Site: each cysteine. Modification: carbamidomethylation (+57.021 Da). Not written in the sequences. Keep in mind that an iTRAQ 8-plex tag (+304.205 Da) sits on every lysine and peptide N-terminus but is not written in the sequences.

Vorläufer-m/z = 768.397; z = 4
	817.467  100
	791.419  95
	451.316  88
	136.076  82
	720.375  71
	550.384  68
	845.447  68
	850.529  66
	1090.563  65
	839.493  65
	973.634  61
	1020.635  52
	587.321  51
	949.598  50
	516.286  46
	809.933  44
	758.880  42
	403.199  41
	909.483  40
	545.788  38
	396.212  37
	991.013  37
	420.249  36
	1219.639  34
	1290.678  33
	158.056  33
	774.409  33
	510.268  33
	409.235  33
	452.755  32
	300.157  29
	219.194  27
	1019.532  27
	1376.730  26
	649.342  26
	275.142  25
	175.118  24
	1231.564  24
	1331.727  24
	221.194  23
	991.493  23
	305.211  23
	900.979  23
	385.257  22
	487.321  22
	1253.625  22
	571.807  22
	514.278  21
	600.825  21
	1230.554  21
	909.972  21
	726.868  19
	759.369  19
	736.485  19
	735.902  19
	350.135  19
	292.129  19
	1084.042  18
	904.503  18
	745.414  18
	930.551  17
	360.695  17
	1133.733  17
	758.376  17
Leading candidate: ESAGAALDAYQAASGIASSDLPPTHPIR
Certainty: secure, 99%
Also possible: none
Mods: only the fixed ones; Molecular formula: C126[13C]7H212N37[15N]O45; Intensity explained: 45%; Bond coverage: 16 of 27; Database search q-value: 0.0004; From protein: 14-3-3 domain-containing protein (PTTT1_LOCUS22223, A0A8J9X2B9); Position in protein: 138-165; Protein's organism: Phaeodactylum tricornutum; Observed mass: 3069.559 Da; Stretches of unproven order: E1-G4, S14-I16, S18-D20, P22-H25, P26-I27
Annotation: 817.467 = y7+ | 791.419 = b6+ | 136.076 = Imm-Y | 720.375 = b5+ | 845.447 = y17++ | 1090.563 = b9+ | 809.933 = y16++ | 909.483 = y18++ | 991.013 = y19++ | 1219.639 = y11+ | 1290.678 = y12+ | 774.409 = y15++ | 409.235 = y7++ | 300.157 = internal-ALD | 1019.532 = b8+ | 649.342 = b4+ | 175.118 = y1+ | 305.211 = cleaved tag | 900.979 = y18-NH3++ | 385.257 = y3+ | 1253.625 = b10+ | 514.278 = y9-H2O++ | 350.135 = internal-DAY | 292.129 = internal-YQ | 1084.042 = y21++ | 904.503 = b7+ | 930.551 = y8+

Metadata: Sample source (organism): Phaeodactylum tricornutum. Conditions of this sample: material: cells. Protease for the digest: trypsin. Tandem mass spectra were obtained on LTQ Orbitrap Velos.